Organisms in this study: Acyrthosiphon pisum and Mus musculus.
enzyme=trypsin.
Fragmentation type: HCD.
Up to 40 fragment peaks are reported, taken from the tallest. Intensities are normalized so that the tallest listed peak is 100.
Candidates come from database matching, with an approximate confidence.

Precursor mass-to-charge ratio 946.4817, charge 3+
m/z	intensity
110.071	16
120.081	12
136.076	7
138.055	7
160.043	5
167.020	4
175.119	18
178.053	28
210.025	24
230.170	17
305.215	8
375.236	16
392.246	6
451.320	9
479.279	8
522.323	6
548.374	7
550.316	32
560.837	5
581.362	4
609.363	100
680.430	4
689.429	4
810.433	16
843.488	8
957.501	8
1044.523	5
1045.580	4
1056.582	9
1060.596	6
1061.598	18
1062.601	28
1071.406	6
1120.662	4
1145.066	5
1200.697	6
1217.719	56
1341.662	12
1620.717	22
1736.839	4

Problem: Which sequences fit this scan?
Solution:
1. (+304.21)-SSAPYFSAEC(+57.02)TDPPK(+304.21)TDLSR (confidence 99%)

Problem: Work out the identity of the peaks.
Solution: [(175.119, "y1"), (375.236, "y3"), (1120.662, "y7"), (560.837, "y7 2+"), (1217.719, "y8"), (609.363, "y8 2+"), (392.246, "b1"), (479.279, "b2"), (550.316, "b3"), (810.433, "b5"), (957.501, "b6"), (1620.717, "b12"), (1200.697, "y8-NH3"), (522.323, "a3"), (843.488, "int PPK(+304.21)TD"), (120.081, "imm F"), (136.076, "imm Y"), (305.215, "cleaved tag")]

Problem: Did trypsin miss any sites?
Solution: 1 skipped, after K15.

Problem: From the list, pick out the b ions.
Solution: b1, b2, b3, b5, b6 and b12.